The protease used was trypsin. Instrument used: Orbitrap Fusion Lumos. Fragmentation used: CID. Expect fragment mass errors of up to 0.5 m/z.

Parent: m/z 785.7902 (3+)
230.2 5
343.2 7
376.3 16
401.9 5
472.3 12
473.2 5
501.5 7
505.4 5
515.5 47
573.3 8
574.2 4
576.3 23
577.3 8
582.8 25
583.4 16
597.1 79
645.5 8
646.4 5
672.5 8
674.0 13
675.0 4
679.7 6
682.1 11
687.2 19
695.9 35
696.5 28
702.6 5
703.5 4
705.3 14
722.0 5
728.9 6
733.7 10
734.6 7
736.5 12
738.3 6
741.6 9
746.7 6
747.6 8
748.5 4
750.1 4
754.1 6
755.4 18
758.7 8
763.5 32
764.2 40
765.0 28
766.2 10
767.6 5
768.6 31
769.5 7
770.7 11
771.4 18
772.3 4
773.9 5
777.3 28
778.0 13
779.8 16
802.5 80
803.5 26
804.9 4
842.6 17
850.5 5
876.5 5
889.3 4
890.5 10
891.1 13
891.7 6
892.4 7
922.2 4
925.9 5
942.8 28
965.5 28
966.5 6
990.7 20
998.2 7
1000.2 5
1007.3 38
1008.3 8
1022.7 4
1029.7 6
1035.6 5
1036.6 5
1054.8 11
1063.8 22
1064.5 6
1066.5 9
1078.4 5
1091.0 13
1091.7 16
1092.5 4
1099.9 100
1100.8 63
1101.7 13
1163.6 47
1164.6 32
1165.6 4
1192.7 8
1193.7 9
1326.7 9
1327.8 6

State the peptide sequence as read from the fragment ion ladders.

At charge 3+, a precursor m/z of 785.7902 gives a neutral mass of 2354.349 Da.

y ladder (C-terminus first), start = water + proton (19.018):
y1 376.3: +357.3 = K(+229.16)
y2 505.4: +129.1 = E
y3 576.3: +70.9 = A
y4 705.3: +129.0 = E
y5 802.5: +97.2 = P
y6 965.5: +163.0 = Y
y7 1066.5: +101.0 = T
y8 1163.6: +97.1 = P
y9 1326.7: +163.1 = Y
How far from the last y ion to MH+? 1028.7 = a gap that this step does not resolve

b-ion ladder, read starting at the N-terminus, from a single proton (1.007):
b1 343.2: +342.2 = L/I with the terminal +229.16
b2 472.3: +129.1 = E
b4 672.5: +200.2 = perhaps A + E, or C + P, or L/I + S, or T + V (order unknown)
b5 1029.7: +357.2 = K(+229.16)
b6 1192.7: +163.0 = Y

From these steps alone: [+229.1629]-LE[gap 200.2]K[+229.1629]YPTYPEAEK[+229.1629]. Each L may be isoleucine.

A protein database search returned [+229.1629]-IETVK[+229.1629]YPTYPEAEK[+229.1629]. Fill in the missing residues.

200.2 Da is TV, whose residues add up to 200.116.
Whole peptide: calculated 2354.334 Da, measured 2354.349.

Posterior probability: 0.99
Fragment ions: {"376.3": "y1 +K[+229.1629]", "505.4": "y2 +E", "576.3": "y3 +A", "705.3": "y4 +E", "802.5": "y5 +P", "965.5": "y6 +Y", "1066.5": "y7 +T", "1163.6": "y8 +P", "582.8": "y8++", "1326.7": "y9 +Y", "842.6": "y10++ +K[+229.1629]", "942.8": "y12++ +TV", "1007.3": "y13++ +E", "343.2": "b1 +[+229.1629]-I", "472.3": "b2 +E", "672.5": "b4 +TV", "1029.7": "b5 +K[+229.1629]", "515.5": "b5++", "1192.7": "b6 +Y", "597.1": "b6++", "645.5": "b7++ +P", "695.9": "b8++ +T", "777.3": "b9++ +Y", "890.5": "b11++ +PE", "990.7": "b13++ +AE", "768.6": "b9-H2O++", "779.8": "precursor-H2O+++", "473.2": "b2 13C", "577.3": "y3 13C", "803.5": "y5 13C", "966.5": "y6 13C", "1164.6": "y8 13C", "1327.8": "y9 13C"}